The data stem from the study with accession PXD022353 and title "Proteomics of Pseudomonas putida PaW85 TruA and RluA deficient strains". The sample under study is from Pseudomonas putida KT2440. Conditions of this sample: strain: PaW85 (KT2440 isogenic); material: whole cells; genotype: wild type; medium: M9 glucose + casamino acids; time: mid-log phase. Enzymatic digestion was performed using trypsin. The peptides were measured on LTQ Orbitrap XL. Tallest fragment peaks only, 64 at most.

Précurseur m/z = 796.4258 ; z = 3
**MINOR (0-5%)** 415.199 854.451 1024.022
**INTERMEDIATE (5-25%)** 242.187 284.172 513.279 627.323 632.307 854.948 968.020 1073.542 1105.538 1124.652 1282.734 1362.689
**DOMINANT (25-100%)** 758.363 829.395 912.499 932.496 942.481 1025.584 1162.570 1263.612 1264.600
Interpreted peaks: b2 (242.187), y2 (284.172), y7++ (415.199), y4 (513.279), y5 (627.323), y11++ (632.307), y6 (758.363), y7 (829.395), b8 (912.499), y8 (942.481), y18++ (1024.022), b9 (1025.584), y19++ (1073.542), y9 (1105.538), b10 (1124.652), y10 (1162.570), y11 (1263.612), b12 (1282.734), y12 (1362.689)
Best candidate: LKVEEIEALVTGYIAMNTQHK
Chance of being right: 99%
Close rivals: none found
Modifications: none | Elemental formula: C106H175N27O33S | Monoisotopic mass: 2386.2566 Da | Share of listed intensity explained: 85% | Taxon: Pseudomonas putida | Measured neutral mass: 2386.256 Da